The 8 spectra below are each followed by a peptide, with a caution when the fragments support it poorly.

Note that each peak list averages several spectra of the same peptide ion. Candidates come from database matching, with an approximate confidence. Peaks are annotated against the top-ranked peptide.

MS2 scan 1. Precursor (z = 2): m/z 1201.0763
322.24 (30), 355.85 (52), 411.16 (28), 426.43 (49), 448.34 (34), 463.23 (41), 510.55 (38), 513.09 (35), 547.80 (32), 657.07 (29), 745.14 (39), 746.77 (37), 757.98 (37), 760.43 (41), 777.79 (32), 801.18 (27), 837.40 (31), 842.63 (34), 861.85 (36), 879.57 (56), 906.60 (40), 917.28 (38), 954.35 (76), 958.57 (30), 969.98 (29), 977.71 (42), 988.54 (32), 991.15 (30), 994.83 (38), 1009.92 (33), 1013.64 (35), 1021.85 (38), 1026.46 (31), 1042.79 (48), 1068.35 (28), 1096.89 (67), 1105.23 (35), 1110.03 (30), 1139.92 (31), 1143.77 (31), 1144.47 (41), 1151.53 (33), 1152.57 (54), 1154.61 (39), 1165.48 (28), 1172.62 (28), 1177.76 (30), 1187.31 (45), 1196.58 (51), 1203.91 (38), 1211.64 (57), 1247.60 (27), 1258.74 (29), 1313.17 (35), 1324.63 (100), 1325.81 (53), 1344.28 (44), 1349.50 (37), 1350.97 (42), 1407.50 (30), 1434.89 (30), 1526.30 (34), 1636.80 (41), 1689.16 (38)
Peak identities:
ion	m/z
y7	879.57
y19-H2O²⁺	991.15
y9	1154.61
b13-H2O	1172.62
y10	1211.64
b14	1247.60
y11	1324.63
y11 M+1	1325.81
Proposed peptides:
* STLTSSGAMAAVIGFQSPYNDQR [low, 60%]

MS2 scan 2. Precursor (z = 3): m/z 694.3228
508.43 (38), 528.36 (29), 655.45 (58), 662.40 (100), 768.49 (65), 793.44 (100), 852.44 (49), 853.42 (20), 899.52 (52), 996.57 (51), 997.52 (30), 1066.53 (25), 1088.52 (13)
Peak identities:
ion	m/z
b9²⁺	508.43
y6	662.40
y7	793.44
b8	852.44
b8 M+1	853.42
y10	1066.53
Proposed peptides:
* TVTHNQGNYAAMMADTISR [high, 90%]
Molecular formula: C85H137N27O30S2
Theoretical neutral mass: 2079.9466 Da
Protein match: Glycine betaine/proline betaine-binding periplasmic protein (proX, P0AFM2)
Taxon: Escherichia coli

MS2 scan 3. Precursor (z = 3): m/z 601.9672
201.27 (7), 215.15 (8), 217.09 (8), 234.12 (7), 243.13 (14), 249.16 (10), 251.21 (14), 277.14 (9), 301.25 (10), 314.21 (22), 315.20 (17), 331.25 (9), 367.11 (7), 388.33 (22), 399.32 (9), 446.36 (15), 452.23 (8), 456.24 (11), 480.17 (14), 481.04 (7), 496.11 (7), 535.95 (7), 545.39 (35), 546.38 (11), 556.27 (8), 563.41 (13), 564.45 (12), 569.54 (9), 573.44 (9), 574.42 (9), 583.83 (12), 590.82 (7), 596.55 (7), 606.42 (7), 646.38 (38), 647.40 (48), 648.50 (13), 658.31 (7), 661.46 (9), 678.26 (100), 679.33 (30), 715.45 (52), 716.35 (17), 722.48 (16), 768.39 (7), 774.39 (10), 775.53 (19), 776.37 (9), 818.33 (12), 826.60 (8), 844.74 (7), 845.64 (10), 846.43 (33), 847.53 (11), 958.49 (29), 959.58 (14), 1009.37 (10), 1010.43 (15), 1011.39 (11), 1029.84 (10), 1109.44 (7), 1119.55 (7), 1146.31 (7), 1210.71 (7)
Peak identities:
ion	m/z
y2-NH3	243.13
y3-NH3	314.21
y3	331.25
b6²⁺	388.33
y4	446.36
y9²⁺	480.17
y5	545.39
y5 M+1	546.38
b4	563.41
y6	658.31
b5	678.26
b5 M+1	679.33
y7	715.45
y7 M+1	716.35
b6	775.53
b6 M+1	776.37
b7	846.43
b7 M+1	847.53
y9	958.49
y9 M+1	959.58
Proposed peptides:
* RYDQDPAN(deam)QGIVDALK [very high, 99%]
Molecular formula: C77H122N22O28
Theoretical neutral mass: 1802.8799 Da
Protein match: Leucine-specific-binding protein (livK, P04816)
Taxon: Escherichia coli

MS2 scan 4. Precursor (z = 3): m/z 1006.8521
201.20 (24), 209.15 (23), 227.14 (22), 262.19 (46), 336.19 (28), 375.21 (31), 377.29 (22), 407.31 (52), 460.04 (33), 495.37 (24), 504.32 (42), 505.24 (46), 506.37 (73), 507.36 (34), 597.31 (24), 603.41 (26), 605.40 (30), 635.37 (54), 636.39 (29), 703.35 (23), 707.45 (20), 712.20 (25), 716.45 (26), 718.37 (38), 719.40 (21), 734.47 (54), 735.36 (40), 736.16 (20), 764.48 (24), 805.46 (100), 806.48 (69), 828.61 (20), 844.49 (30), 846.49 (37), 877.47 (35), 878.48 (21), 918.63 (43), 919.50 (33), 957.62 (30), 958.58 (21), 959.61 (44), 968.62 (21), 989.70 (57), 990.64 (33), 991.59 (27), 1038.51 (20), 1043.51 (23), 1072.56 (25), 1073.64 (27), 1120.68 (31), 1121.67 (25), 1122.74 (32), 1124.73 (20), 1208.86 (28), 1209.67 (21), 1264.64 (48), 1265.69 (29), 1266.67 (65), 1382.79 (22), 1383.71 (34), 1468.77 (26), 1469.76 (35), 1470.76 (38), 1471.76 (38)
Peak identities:
ion	m/z
y2	262.19
b3	336.19
y3	375.21
b4	407.31
b9²⁺	460.04
b10²⁺	495.37
y4	504.32
b5	506.37
y5	603.41
b6	635.37
b6 M+1	636.39
b14-H2O²⁺	703.35
y6	716.45
b7	734.47
b8	805.46
y7	844.49
b9	918.63
y8	957.62
y8 M+1	958.58
b10	989.70
b10 M+1	990.64
b11-H2O	1072.56
b11-NH3	1073.64
y9	1120.68
y9 M+1	1121.67
b23²⁺	1208.86
y11	1264.64
y11 M+1	1265.69
Proposed peptides:
* VVHAVEVALATFN(deam)AESN(deam)GSYLQLVEISR [very high, 99%]
Molecular formula: C134H212N34O45
Theoretical neutral mass: 3017.5346 Da

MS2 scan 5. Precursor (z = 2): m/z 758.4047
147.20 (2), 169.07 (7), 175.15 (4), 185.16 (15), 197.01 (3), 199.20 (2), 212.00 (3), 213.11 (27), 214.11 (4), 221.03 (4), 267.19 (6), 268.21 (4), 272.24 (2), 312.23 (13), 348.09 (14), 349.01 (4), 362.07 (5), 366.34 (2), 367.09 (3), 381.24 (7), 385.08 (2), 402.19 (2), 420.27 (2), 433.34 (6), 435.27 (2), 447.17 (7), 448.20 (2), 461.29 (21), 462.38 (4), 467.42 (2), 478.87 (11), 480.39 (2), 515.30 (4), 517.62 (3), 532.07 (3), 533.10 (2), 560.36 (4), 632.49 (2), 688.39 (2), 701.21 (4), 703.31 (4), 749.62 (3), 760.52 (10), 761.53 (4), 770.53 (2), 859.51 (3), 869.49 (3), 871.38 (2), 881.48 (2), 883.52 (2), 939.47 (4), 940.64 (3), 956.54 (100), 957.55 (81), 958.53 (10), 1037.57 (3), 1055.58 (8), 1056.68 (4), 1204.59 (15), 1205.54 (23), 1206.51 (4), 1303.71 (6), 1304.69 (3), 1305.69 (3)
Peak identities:
ion	m/z
y1	175.15
a2	185.16
b2	213.11
b3	312.23
a4	433.34
b4	461.29
b4 M+1	462.38
y9²⁺	478.87
b5	560.36
y6	703.31
y7	760.52
y7 M+1	761.53
y8	859.51
y9-NH3	939.47
y9-NH3 M+1	940.64
y9	956.54
y10-H2O	1037.57
y10	1055.58
y10 M+1	1056.68
y11	1204.59
y12	1303.71
y12 M+1	1304.69
Proposed peptides:
* VLVC(mmts)VPVGATQVER [very high, 99%]
Molecular formula: C65H114N18O19S2
Theoretical neutral mass: 1514.7949 Da
Protein match: Cell shape-determining protein MreB (mreB, P0A9X4)
Taxon: Escherichia coli

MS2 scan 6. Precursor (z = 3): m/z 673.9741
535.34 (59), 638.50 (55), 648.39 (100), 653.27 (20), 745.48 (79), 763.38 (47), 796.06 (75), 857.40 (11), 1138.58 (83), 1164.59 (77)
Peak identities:
ion	m/z
y4	535.34
y10²⁺	638.50
y5	648.39
b7 or y6-H2O	745.48
y6	763.38
y13²⁺	796.06
y9	1138.58
Proposed peptides:
* SNLDEEGHFVEDLVTC(cam)R [high, 90%]
Molecular formula: C84H130N24O32S
Theoretical neutral mass: 2018.9004 Da
Protein match: DNA-directed RNA polymerase subunit beta (rpoB, P0A8V2)
Taxon: Escherichia coli

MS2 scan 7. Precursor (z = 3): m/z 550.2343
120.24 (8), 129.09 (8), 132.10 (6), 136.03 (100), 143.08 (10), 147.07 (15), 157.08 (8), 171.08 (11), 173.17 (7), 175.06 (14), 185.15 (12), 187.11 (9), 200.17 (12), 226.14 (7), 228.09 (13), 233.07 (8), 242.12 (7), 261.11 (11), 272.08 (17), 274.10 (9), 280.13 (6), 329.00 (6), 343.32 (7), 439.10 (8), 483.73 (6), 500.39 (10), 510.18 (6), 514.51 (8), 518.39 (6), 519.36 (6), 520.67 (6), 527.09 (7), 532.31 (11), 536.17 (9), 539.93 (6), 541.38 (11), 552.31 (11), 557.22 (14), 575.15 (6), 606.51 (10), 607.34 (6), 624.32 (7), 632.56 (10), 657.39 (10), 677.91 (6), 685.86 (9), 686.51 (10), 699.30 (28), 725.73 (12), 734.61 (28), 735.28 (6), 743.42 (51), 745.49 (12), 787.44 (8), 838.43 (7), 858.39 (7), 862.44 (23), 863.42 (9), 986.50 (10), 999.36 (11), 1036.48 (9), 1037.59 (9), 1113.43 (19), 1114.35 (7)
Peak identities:
ion	m/z
imm(Y)	136.03
y1-H2O	157.08
y1	175.06
b2-H2O	261.11
y2-H2O	272.08
y3	439.10
y7²⁺	500.39
b5	536.17
y4	552.31
y8²⁺	557.22
y10²⁺	657.39
y11²⁺	685.86
y5	699.30
y12²⁺	743.42
b7	787.44
y6	862.44
y6 M+1	863.42
y7	999.36
y8	1113.43
y8 M+1	1114.35
Proposed peptides:
* YN(deam)GTVNHYFLC(mmts)DR [very high, 99%]
Molecular formula: C72H101N19O22S2
Theoretical neutral mass: 1647.6810 Da
Protein match: NADH-quinone oxidoreductase subunit G (nuoG, P33602)
Taxon: Escherichia coli

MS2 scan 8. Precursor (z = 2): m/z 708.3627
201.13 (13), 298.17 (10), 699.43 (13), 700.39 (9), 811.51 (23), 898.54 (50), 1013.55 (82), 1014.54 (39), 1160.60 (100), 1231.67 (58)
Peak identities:
ion	m/z
precursor-H2O²⁺	699.43
y7	811.51
y8	898.54
y9	1013.55
y9 M+1	1014.54
y10	1160.60
y11	1231.67
Proposed peptides:
* SPAFDSIMAETL(+6)K [high, 90%]
Molecular formula: C56[13C]6H100N14O21S
Theoretical neutral mass: 1414.7109 Da
Protein match: Periplasmic oligopeptide-binding protein OppA (oppA, P23843)
Taxon: Escherichia coli

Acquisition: Origin (species): Escherichia coli. The spectra were recorded with HCD fragmentation. Fragment masses are of low resolution, good to about 0.5 m/z.